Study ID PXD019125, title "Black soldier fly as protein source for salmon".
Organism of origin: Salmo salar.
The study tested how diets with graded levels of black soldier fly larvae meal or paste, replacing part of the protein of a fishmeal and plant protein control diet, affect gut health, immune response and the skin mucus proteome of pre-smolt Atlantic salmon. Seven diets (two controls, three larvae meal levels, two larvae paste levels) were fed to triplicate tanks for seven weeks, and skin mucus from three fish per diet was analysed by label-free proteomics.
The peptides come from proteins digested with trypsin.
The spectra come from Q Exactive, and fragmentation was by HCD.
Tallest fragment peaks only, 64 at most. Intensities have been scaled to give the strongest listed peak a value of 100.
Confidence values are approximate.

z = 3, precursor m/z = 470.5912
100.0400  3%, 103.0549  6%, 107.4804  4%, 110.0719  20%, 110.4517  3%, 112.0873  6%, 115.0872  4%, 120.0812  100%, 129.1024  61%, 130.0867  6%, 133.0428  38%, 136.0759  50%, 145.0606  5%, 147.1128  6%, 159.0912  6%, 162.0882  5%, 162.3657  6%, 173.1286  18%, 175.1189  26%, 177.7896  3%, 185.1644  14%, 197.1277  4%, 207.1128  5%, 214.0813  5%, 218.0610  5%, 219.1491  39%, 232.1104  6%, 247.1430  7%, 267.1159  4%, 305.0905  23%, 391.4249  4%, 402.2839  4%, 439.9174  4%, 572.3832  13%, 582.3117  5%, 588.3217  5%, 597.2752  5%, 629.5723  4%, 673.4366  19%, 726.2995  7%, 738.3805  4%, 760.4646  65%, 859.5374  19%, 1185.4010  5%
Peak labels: immonium R-NH3 = 112.0873 | immonium F = 120.0812 | immonium C(cam) = 133.0428 | int SG = 145.0606 | y1 = 175.1189 | int GC[+57.0215] = 218.0610 | a2 = 219.1491 | b2 = 247.1430 | int SGC[+57.0215] = 305.0905 | y3 = 402.2839 | y5 = 572.3832 | y11(2+) = 582.3117 | y6 = 673.4366 | y7 = 760.4646 | y8 = 859.5374
Suggested sequence: VFSGC[+57.0215]VSTGLKVR (near certain)
Formula: C61H104N18O18S; Mass error: +1.5 ppm; Matched intensity: 58%; Bonds covered: 7 of 12; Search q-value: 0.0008; Neutral mass: 1408.752 Da; Residues whose order the peaks leave open: V1-F2, S3-C5, G9-L10, K11-V12